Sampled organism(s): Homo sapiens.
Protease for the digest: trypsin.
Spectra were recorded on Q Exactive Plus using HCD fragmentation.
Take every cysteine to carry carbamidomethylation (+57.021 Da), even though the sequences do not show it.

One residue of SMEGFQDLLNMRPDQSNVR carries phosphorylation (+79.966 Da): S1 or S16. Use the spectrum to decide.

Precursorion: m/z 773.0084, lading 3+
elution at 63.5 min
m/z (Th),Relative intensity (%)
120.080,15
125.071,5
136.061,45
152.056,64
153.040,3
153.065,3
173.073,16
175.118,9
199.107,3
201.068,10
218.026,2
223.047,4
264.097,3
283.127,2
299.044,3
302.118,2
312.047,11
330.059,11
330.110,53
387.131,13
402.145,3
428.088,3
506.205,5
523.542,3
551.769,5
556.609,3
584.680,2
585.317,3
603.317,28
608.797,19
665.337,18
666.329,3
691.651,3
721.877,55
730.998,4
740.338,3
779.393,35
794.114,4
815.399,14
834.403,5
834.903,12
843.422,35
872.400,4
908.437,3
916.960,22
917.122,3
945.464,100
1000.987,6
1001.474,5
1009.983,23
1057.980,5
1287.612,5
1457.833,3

The modification sits at S1, so the peptide is S[Phospho]MEGFQDLLNMRPDQSNVR. What is seen for y12^2 at 721.877, y13^2 at 779.393 and y16^2 at 945.464 fits S1 and does not fit S16.

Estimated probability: 99%
Marked peaks: immonium F (120.08), y1 (175.12), b2-98 (201.07), b2 (299.04), b3-98 (330.11), b4-98 (387.13), b3 (428.09), y9^2 (551.77), y5 (603.32), y10^2 (608.80), y11^2 (665.34), y12^2 (721.88), prec-98^3 (740.34), y13^2 (779.39), y7 (815.40), y14-17^2 (834.90), y14^2 (843.42), y15-17^2 (908.44), y15^2 (916.96), y16^2 (945.46), y17-18^2 (1000.99), y17-17^2 (1001.47), y17^2 (1009.98)